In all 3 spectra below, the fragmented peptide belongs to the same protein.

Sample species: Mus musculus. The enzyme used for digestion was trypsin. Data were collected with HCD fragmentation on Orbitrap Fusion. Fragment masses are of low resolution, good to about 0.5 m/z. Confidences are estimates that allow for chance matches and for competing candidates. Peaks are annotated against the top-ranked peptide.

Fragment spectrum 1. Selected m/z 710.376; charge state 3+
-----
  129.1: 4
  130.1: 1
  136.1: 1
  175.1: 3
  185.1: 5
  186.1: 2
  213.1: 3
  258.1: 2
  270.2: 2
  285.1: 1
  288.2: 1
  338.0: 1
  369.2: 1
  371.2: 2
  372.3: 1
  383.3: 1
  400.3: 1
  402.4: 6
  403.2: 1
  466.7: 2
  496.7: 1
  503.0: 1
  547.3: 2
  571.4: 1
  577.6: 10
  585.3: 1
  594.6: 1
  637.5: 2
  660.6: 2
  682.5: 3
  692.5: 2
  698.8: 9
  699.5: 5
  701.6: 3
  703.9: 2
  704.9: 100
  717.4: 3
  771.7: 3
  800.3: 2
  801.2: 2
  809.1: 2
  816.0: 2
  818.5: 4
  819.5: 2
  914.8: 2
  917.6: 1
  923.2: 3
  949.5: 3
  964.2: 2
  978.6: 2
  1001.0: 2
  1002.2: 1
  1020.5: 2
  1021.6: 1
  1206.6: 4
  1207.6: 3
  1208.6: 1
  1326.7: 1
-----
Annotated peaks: 175.1 = y(1) +R, 577.6 = y(14) 3+, 923.2 = y(15) 2+ +D, 1001.0 = y(17) 2+ +GV
Plausible peptides:
- QGVDIEAARKEEERVMLR - 99%

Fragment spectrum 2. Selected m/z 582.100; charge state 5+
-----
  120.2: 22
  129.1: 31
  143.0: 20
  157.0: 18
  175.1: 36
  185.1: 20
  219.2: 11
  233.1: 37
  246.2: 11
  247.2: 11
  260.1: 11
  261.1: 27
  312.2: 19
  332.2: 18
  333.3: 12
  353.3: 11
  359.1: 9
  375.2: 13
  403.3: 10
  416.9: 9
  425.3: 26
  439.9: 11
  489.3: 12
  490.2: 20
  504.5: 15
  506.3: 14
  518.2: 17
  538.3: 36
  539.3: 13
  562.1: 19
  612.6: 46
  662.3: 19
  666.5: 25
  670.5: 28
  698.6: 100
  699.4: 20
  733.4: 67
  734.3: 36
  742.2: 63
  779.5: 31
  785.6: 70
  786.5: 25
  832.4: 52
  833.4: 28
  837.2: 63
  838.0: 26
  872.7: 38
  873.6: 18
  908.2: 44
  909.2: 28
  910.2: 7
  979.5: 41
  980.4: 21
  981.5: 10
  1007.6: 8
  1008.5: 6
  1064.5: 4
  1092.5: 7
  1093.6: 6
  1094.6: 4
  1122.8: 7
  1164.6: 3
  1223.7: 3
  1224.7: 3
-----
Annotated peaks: 175.1 = y(1) +R, 312.2 = y(2) +H, 425.3 = y(3) +L, 538.3 = y(4) +L, 666.5 = y(5) +K, 779.5 = y(6) +L, 439.9 = y(7) 2+ +V, 1007.6 = y(8) +E, 504.5 = y(8) 2+, 1122.8 = y(9) +D, 562.1 = y(9) 2+, 1223.7 = y(10) +T, 612.6 = y(10) 2+, 698.6 = y(12) 2+ +GD, 742.2 = y(13) 2+ +S, 785.6 = y(14) 2+ +S, 837.2 = y(15) 2+ +C, 872.7 = y(16) 2+ +A, 908.2 = y(17) 2+ +A, 375.2 = b(3) +VKF, 662.3 = b(6) +DDG, 332.2 = b(6) 2+, 733.4 = b(7) +A, 832.4 = b(8) +V, 416.9 = b(8) 2+, 979.5 = b(9) +F, 1092.5 = b(10) +L, 490.2 = b(4) or b(9) 2+, 120.2 = Imm-F, 539.3 = y(4) isotope, 734.3 = b(7) isotope, 833.4 = b(8) isotope, 980.4 = b(9) isotope, 1008.5 = y(8) isotope
Plausible peptides:
- VKFDDGAVFLAACSSGDTDEVLKLLHR - 99%

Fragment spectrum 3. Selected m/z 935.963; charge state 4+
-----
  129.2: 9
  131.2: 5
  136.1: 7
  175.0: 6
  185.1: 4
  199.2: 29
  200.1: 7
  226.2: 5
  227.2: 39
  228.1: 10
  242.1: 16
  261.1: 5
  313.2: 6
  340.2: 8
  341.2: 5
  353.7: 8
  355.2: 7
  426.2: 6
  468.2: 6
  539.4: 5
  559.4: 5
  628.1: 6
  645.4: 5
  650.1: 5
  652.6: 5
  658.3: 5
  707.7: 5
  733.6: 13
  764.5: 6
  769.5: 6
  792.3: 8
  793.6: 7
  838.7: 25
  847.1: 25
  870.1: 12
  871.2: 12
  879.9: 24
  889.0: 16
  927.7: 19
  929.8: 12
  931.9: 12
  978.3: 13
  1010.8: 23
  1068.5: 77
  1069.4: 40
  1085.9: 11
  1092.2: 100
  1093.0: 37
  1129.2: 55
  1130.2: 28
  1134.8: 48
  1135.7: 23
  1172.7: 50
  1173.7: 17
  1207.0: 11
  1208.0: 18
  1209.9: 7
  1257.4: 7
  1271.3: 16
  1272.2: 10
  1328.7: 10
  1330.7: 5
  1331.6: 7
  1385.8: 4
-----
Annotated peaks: 792.3 = y(7), 978.3 = y(8) +W, 1257.4 = y(11) +AAH, 733.6 = y(13) 2+ +HA, 838.7 = y(15) 2+ +PL, 889.0 = y(16) 2+ +T, 1010.8 = y(18) 2+ +GW, 1271.3 = y(22) 2+, 1092.2 = y(29) 3+, 1134.8 = y(30) 3+ +Q, 227.2 = b(2) +LL, 340.2 = b(3) +I, 468.2 = b(4) +Q, 539.4 = b(5) +A, 261.1 = y(2)-NH3, 199.2 = a(2), 1068.5 = y(19) 2+ or y(28) 3+, 1172.7 = y(31) 3+ or a(11), 1207.0 = y(21) 2+ or b(21) 2+, 1328.7 = y(12) or b(12), 136.1 = Imm-Y
Plausible peptides:
- LLIQAGYDVNIKDYDGWTPLHAAAHWGKEEACR - 99%

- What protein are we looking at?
  Protein phosphatase 1 regulatory subunit 12A (Ppp1r12a, Q9DBR7).

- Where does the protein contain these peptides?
  VKFDDGAVFLAACSSGDTDEVLKLLHR (36-62), QGVDIEAARKEEERVMLR (162-179), LLIQAGYDVNIKDYDGWTPLHAAAHWGKEEACR (217-249).

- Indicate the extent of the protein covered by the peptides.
  8% coverage, from 78 of 1029 residues.